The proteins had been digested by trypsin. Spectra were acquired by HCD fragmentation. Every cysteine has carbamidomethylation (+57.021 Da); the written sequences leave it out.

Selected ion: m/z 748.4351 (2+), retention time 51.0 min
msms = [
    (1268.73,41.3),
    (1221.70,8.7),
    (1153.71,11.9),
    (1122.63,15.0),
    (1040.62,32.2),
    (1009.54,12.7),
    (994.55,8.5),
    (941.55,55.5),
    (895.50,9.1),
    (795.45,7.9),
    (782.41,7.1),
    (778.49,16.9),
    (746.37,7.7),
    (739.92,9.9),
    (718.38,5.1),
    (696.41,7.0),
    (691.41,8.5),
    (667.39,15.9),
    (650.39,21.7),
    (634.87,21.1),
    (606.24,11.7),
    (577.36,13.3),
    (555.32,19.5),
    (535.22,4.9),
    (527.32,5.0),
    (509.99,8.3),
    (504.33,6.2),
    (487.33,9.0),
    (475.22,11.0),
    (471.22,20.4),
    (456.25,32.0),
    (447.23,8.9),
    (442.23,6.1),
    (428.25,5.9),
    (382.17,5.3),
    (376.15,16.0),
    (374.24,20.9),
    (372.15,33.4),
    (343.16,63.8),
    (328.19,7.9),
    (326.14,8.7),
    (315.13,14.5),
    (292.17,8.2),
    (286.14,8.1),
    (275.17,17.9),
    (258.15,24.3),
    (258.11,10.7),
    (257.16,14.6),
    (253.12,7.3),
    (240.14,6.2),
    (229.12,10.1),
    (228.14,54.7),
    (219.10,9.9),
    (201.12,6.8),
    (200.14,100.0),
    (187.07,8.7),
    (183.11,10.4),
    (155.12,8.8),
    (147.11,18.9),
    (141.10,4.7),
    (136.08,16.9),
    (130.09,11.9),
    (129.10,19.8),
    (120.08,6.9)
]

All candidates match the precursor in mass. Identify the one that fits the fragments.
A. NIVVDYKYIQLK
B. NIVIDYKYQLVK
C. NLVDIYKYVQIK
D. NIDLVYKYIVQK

Option D, NIDLVYKYIVQK.

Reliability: confident
Fragment annotation: 200.14: a2, 343.16: b3, 941.55: y7, 228.14: b2, 1268.73: y10, 1040.62: y8, 456.25: b4, 258.15: y2-NH3, 650.39: y5, 634.87: y10^2+, 374.24: y3, 129.10: y1-H2O, 555.32: b5, 147.11: y1, 275.17: y2, 778.49: y6, 136.08: imm Y, 1122.63: b9, 257.16: y2-H2O, 577.36: y9^2+, 1009.54: b8, 130.09: y1-NH3, 1153.71: y9, 229.12: internal-ID, 739.92: p-NH3^2+, 487.33: y4, 1221.70: b10, 326.14: b3-NH3, 691.41: y11^2+, 292.17: internal-YK, 328.19: internal-DLV, 201.12: internal-ID-CO, 428.25: a4, 718.38: b6, 527.32: a5